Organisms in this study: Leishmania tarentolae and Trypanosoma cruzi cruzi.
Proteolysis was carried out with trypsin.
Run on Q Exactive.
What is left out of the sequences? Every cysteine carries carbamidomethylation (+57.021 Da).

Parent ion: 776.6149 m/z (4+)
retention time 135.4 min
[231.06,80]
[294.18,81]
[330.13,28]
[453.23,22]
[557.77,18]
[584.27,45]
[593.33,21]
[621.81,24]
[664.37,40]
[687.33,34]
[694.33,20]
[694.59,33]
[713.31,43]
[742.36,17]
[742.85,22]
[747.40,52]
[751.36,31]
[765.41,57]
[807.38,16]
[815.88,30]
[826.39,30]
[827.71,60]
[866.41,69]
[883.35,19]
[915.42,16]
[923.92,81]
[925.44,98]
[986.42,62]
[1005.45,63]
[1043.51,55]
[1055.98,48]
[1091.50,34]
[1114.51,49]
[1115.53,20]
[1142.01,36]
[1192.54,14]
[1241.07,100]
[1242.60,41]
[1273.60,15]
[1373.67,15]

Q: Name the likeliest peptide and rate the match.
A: DDVPPVPTTATYDTEQMKKCLEMMFR
Confidence: 99%

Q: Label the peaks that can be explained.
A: [(1241.07, "y20++"), (925.44, "y23+++"), (294.18, "VPP internal"), (923.92, "y14++"), (231.06, "b2"), (866.41, "y13++"), (1005.45, "y15++"), (986.42, "y7"), (827.71, "y20+++"), (1114.51, "y8"), (1055.98, "y16++"), (584.27, "y4"), (713.31, "y5"), (1242.60, "y9"), (1142.01, "y18++"), (1091.50, "y17++"), (687.33, "y10++"), (694.59, "y23++++ iso1"), (751.36, "y11++"), (815.88, "y12++"), (826.39, "y6"), (330.13, "b3"), (621.81, "y9++"), (742.85, "y11-NH3++"), (453.23, "y3"), (593.33, "PPVPTT internal"), (694.33, "y23++++"), (557.77, "y8++"), (742.36, "y11-H2O++"), (807.38, "y12-NH3++"), (915.42, "y14-NH3++"), (1373.67, "y10"), (1192.54, "y19++")]